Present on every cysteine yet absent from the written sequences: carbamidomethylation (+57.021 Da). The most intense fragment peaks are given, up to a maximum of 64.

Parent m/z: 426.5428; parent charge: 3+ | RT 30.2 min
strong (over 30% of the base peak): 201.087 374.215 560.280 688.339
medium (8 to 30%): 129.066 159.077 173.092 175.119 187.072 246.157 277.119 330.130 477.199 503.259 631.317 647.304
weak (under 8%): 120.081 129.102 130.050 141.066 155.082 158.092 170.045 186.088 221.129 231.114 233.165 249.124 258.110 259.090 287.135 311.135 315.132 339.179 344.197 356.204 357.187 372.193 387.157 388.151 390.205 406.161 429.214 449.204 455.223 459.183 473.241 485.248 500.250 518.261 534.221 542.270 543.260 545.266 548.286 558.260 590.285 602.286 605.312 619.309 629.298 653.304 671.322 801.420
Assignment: AEEFIGAGEQAR
Conf.: 0.99
Modified residues: none; Precursor mass error: +1.4 ppm; Share of listed intensity explained: 83%; Bond coverage: 10 of 11; Source protein: Chondroitin sulfate glucuronyltransferase (CHPF2, Q9P2E5); Protein positions: 210-221; Organism: Homo sapiens; Observed mass: 1276.607 Da
Interpreted peaks:
175.119  y(1)
246.157  y(2)
374.215  y(3)
503.259  y(4)
560.280  y(5)
631.317  y(6)
688.339  y(7)
801.420  y(8)
201.087  b(2)
330.130  b(3)
477.199  b(4)
590.285  b(5)
647.304  b(6)
158.092  y(1)-NH3
356.204  y(3)-H2O
357.187  y(3)-NH3
485.248  y(4)-H2O
542.270  y(5)-H2O
629.298  b(6)-H2O
173.092  a(2)
449.204  a(4)
619.309  a(6)
129.066  int. GA
159.077  int. GE-CO
186.088  int. GAG
187.072  int. GE
249.124  int. EF-CO
258.110  int. EQ
277.119  int. EF
315.132  int. GEQ
372.193  int. EFI-H2O
388.151  int. EEF-H2O
390.205  int. EFI
406.161  int. EEF
120.081  Imm-F

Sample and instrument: The sample under study is from Homo sapiens. Protein digestion was performed with trypsin. The spectra were recorded with HCD fragmentation.